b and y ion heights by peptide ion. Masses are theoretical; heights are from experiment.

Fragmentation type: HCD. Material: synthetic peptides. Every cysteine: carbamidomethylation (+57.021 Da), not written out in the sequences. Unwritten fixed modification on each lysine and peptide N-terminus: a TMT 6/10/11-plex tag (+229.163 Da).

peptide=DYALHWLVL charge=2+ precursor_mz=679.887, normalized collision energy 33
231.170 <2%> "y2"
345.197 <2%> "b1"
415.224 <100%> "b5^2"
508.260 <73%> "b2"
564.806 <45%> "b7^2"
579.298 <6%> "b3"
614.340 <12%> "b8^2"
692.382 <33%> "b4"
829.441 <20%> "b5"

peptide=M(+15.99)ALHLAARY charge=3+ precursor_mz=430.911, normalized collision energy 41
182.081 <4%> "y1"
338.182 <6%> "y2"
349.696 <3%> "b4^2"
365.703 <11%> "y6^2"
377.206 <51%> "b1"
409.219 <17%> "y3"
448.243 <70%> "b2"
480.257 <99%> "y4"
561.327 <33%> "b3"
593.341 <100%> "y5"
698.386 <2%> "b4"
730.399 <17%> "y6"
843.484 <2%> "y7"
914.521 <2%> "y8"

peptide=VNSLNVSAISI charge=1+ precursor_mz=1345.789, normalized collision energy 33
329.239 <22%> "b1"
443.282 <23%> "b2"
530.314 <33%> "b3"
643.398 <41%> "b4"
757.441 <100%> "b5"
856.509 <66%> "b6"
943.541 <62%> "b7"
1014.578 <71%> "b8"
1127.662 <49%> "b9"
1214.694 <16%> "b10"

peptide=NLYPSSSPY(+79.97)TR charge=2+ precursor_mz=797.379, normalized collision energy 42
175.119 <30%> "y1"
276.167 <5%> "y2"
344.213 <100%> "b1"
457.297 <65%> "b2"
616.249 <17%> "y4"
620.361 <37%> "b3"
703.281 <8%> "y5"
717.413 <1%> "b4"
790.313 <5%> "y6"
804.445 <3%> "b5"
877.345 <7%> "y7"
891.477 <3%> "b6"
974.398 <22%> "y8"
978.509 <3%> "b7"
1137.461 <3%> "y9"
1250.545 <3%> "y10"
1419.640 <2%> "b10"

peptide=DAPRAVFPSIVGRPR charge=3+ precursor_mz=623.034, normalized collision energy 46
175.119 <77%> "y1"
272.172 <52%> "y2"
335.198 <59%> "b4^2"
345.197 <90%> "b1"
349.227 <3%> "y6^2"
370.716 <10%> "b5^2"
392.743 <3%> "y7^2"
416.234 <100%> "b2"
420.250 <12%> "b6^2"
428.273 <12%> "y3"
441.269 <13%> "y8^2"
485.294 <11%> "y4"
493.785 <21%> "b7^2"
514.804 <4%> "y9^2"
584.363 <9%> "y5"
585.827 <32%> "b9^2"
642.369 <17%> "b10^2"
669.388 <4%> "b4"
691.903 <5%> "b11^2"
697.447 <6%> "y6"
720.414 <5%> "b12^2"
726.433 <12%> "y13^2"
740.425 <5%> "b5"
761.952 <4%> "y14^2"
784.479 <9%> "y7"
798.465 <5%> "b13^2"
839.494 <17%> "b6"
881.532 <15%> "y8"
986.562 <5%> "b7"
1170.647 <3%> "b9"

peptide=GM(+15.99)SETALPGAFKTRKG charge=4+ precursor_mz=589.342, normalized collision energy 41
287.192 <2%> "b1"
433.297 <3%> "y2"
434.227 <6%> "b2"
473.966 <38%> "y9^3"
511.661 <6%> "y10^3"
521.259 <5%> "b3"
535.340 <2%> "y11^3"
569.022 <1%> "y12^3"
597.890 <1%> "y6^2"
612.037 <2%> "y13^3"
650.302 <7%> "b4"
661.919 <10%> "y8^2"
690.446 <2%> "y4"
710.445 <100%> "y9^2"
751.349 <10%> "b5"
766.987 <5%> "y10^2"
802.506 <4%> "y11^2"
822.386 <14%> "b6"
853.030 <2%> "y12^2"

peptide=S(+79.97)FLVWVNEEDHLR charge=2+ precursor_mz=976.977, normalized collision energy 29
175.119 <28%> "y1"
288.203 <6%> "y2"
397.169 <35%> "b1"
425.262 <100%> "y3"
540.289 <13%> "y4"
657.321 <23%> "b3"
669.331 <13%> "y5"
756.389 <41%> "b4"
833.379 <7%> "b11^2"
912.417 <31%> "y7"
942.469 <13%> "b5"
1011.485 <31%> "y8"
1041.537 <11%> "b6"
1197.565 <75%> "y9"
1296.633 <25%> "y10"
1409.717 <11%> "y11"
1528.692 <14%> "b10"
1556.786 <16%> "y12"

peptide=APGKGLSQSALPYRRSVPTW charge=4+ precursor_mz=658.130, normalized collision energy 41
205.097 <34%> "y1"
301.207 <100%> "b1"
306.145 <27%> "y2"
403.198 <34%> "y3"
406.773 <15%> "b4^2"
435.284 <47%> "b5^2"
491.826 <76%> "b6^2"
535.342 <39%> "b7^2"
581.312 <17%> "y9^2"
599.371 <56%> "b8^2"
642.887 <73%> "b9^2"
678.406 <61%> "b10^2"
681.074 <8%> "b15^3"
734.948 <22%> "b11^2"
745.399 <10%> "y6"
777.104 <42%> "y19^3"
824.434 <20%> "y14^2"
880.976 <7%> "y15^2"
909.487 <8%> "y16^2"
1116.626 <7%> "y18^2"
1161.616 <12%> "y9"

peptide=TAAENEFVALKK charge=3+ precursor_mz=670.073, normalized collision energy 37
331.218 <36%> "b1"
367.270 <10%> "y2^2"
376.276 <59%> "y1"
402.255 <38%> "b2"
423.812 <22%> "y3^2"
459.331 <54%> "y4^2"
473.292 <40%> "b3"
508.865 <19%> "y5^2"
582.399 <33%> "y6^2"
602.335 <55%> "b4"
646.921 <8%> "y7^2"
703.942 <25%> "y8^2"
716.378 <42%> "b5"
733.534 <38%> "y2"
768.464 <12%> "y9^2"
803.982 <22%> "y10^2"
816.972 <27%> "b11^2"
839.501 <30%> "y11^2"
845.420 <100%> "b6"
846.618 <36%> "y3"
992.489 <57%> "b7"
1016.723 <23%> "y5"
1091.557 <31%> "b8"
1162.594 <31%> "b9"
1275.678 <11%> "b10"
1292.834 <3%> "y7"
1406.877 <6%> "y8"
1535.920 <4%> "y9"